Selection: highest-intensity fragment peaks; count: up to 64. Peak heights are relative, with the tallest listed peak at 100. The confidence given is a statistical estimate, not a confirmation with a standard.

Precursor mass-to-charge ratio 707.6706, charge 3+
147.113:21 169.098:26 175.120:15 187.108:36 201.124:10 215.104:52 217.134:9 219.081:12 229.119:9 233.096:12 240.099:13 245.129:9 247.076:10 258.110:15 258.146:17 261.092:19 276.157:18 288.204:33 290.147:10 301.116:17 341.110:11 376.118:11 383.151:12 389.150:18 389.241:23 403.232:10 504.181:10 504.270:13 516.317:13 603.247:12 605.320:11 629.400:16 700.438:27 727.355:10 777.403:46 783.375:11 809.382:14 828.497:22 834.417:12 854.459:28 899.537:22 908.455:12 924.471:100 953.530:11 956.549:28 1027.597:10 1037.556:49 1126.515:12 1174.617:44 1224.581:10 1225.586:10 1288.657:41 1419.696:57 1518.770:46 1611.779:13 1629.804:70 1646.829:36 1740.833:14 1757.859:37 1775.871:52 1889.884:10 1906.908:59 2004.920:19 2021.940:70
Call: VDMEQVMNHLFATTDLEK
Est. probability: 99%
Chemical formula: C91H145N23O31S2
Calculated mass: 2119.9918 Da
Intensity explained: 72%
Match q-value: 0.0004
Assignments:
  147.113 y1
  187.108 a2
  201.124 internal DL-CO
  215.104 b2
  219.081 internal DM-CO
  229.119 internal DL
  233.096 internal ME-CO
  240.099 internal EQ-H2O
  247.076 internal DM
  258.110 internal EQ
  258.146 y2-H2O
  261.092 internal ME
  276.157 y2
  376.118 internal DME
  383.151 internal MNH
  389.150 internal MEQ
  389.241 y3
  504.181 internal DMEQ
  504.270 y4
  603.247 b5
  605.320 y5
  777.403 y7
  809.382 b14++
  924.471 y8
  1037.556 y9
  1174.617 y10
  1288.657 y11
  1419.696 y12
  1518.770 y13
  1629.804 y14-NH3
  1646.829 y14
  1757.859 y15-H2O
  1775.871 y15
  1889.884 y16-NH3
  1906.908 y16
  2004.920 y17-NH3
  2021.940 y17

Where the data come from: The sample originates from Enterobacter cloacae. The study tests whether the membrane-permeabilizing enhancer NV716 lets oxadiazolone (OX) and cyclipostin/cyclophostin (CyC) inhibitors act on Enterobacter cloacae. It identifies their protein targets by click-chemistry activity-based protein profiling. Cultures were treated with alkyne probes iBPyneOX or CyC32yne plus NV716, or DMSO plus NV716 as the control. Biotin-clicked proteins were enriched on streptavidin and compared by label-free quantification. Sample conditions: strain: ATCC 23355; material: cell lysate; extract: streptavidin enrichment of click-labelled proteins. The proteins were cleaved with trypsin. The experiment used Q Exactive Plus as its mass spectrometer. Fragment peaks have been charge-reduced to 1+ wherever their charge could be determined.